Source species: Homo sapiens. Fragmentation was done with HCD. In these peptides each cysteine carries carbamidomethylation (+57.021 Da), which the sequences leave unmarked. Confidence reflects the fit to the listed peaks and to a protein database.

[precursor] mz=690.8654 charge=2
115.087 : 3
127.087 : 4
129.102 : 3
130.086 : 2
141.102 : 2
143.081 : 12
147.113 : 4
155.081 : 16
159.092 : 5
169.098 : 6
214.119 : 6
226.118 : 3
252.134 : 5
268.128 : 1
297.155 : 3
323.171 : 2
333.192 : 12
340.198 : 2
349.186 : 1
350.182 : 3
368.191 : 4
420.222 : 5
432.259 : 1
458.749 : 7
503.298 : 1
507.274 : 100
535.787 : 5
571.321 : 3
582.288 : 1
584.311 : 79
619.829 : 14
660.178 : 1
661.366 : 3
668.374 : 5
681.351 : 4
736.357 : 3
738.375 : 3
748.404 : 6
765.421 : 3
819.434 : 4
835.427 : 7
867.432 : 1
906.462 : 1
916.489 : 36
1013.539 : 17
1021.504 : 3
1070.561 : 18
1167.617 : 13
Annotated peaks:
a2	115.087
int. PG-CO	127.087
y1-H2O	129.102
y1-NH3	130.086
int. AP-CO	141.102
b2	143.081
y1	147.113
int. PG	155.081
Imm-W	159.092
int. AP	169.098
b3	214.119
int. APG	226.118
int. PGP	252.134
int. AAPG	297.155
int. APGP	323.171
y2	333.192
a5	340.198
int. PGPP	349.186
b5-H2O	350.182
b5	368.191
int. PGPPA	420.222
y3	432.259
y9^2	458.749
y4	503.298
y10^2	507.274
y11^2	535.787
y12^2	584.311
y13^2	619.829
y6	661.366
y7	748.404
y8	819.434
y9	916.489
y10	1013.539
y11	1070.561
y12	1167.617
Putative peptide: AAAPGPPASSAAVWK
How sure: 0.99
Modified residues: none
Chemical formula: C63H97N17O18
Precursor error: -2.5 ppm
Neutral mass: 1379.716 Da
Order not fixed by the main ion series: S10-A11